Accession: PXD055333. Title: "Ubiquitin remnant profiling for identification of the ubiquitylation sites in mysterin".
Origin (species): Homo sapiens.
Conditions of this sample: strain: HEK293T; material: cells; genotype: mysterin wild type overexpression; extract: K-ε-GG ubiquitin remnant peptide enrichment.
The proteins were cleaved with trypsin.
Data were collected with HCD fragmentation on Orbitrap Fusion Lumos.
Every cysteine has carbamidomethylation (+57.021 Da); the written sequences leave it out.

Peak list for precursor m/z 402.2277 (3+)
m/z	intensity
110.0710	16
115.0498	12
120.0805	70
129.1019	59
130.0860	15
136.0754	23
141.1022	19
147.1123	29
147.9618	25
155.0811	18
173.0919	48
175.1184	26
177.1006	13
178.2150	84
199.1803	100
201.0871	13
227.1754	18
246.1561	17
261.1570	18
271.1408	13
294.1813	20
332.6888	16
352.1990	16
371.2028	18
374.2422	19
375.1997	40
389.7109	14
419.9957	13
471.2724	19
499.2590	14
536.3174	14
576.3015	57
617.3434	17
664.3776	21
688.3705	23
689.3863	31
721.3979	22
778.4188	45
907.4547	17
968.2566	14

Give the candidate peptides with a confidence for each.
ILAEGGGAK[GG]FK
Posterior probability: 99%
Alternatives: none

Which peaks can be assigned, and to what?
immonium F (120.0805), y1-H2O (129.1019), y1-NH3 (130.0860), y1 (147.1123), a2 (199.1803), b2 (227.1754), y2 (294.1813), y5++ (332.6888), internal GAK[GG] (371.2028), y7++ (389.7109), y3 (536.3174), y5 (664.3776), y6 (721.3979), y7 (778.4188), y8 (907.4547)